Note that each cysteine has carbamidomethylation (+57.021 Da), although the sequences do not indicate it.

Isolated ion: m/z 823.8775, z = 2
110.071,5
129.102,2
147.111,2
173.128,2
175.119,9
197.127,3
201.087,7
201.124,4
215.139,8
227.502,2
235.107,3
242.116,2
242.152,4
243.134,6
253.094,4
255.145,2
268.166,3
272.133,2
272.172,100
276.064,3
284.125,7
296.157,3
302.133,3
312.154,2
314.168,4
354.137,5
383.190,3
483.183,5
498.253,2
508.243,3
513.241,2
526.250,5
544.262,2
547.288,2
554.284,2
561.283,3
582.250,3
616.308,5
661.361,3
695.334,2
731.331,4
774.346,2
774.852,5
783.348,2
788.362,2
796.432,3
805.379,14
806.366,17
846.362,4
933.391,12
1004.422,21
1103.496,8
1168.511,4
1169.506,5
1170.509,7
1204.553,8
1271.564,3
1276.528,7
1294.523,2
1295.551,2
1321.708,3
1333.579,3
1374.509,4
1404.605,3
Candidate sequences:
1) ELAETVASDDGTADPR (very strong, 99%)
Mods: none
Molecular formula: C66H107N19O30
Intensity explained: 60%
Source protein: Clustered mitochondria protein homolog (CLUH, A0A3Q1LJJ5)
Location: 872-887
Taxon: Bos taurus
Residues whose order the peaks leave open: E1-L2, G11-D14
Peak identities:
110.071,5 = none
129.102,2 = none
147.111,2 = none
173.128,2 = int. TV-CO
175.119,9 = y(1)
197.127,3 = none
201.087,7 = int. AE
201.124,4 = int. TV
215.139,8 = a(2)
227.502,2 = none
235.107,3 = none
242.116,2 = none
242.152,4 = none
243.134,6 = b(2)
253.094,4 = none
255.145,2 = y(2)-NH3
268.166,3 = none
272.133,2 = none
272.172,100 = y(2)
276.064,3 = none
284.125,7 = int. ADP
296.157,3 = b(3)-H2O
302.133,3 = int. AET
312.154,2 = none
314.168,4 = b(3)
354.137,5 = none
383.190,3 = none
483.183,5 = none
498.253,2 = none
508.243,3 = none
513.241,2 = none
526.250,5 = b(5)-H2O
544.262,2 = b(5)
547.288,2 = none
554.284,2 = none
561.283,3 = none
582.250,3 = none
616.308,5 = y(6)
661.361,3 = none
695.334,2 = none
731.331,4 = y(7)
774.346,2 = none
774.852,5 = none
783.348,2 = none
788.362,2 = none
796.432,3 = none
805.379,14 = none
806.366,17 = none
846.362,4 = y(8)
933.391,12 = y(9)
1004.422,21 = y(10)
1103.496,8 = y(11)
1168.511,4 = none
1169.506,5 = none
1170.509,7 = none
1204.553,8 = y(12)
1271.564,3 = none
1276.528,7 = none
1294.523,2 = none
1295.551,2 = none
1321.708,3 = none
1333.579,3 = y(13)
1374.509,4 = none
1404.605,3 = y(14)

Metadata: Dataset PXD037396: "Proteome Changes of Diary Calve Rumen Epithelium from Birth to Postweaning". The sample analysed here came from Bos taurus. Experimental condition: strain: Holstein; material: rumen epithelium. The sample was digested using trypsin. MS/MS on Q Exactive HF, fragmentation by HCD.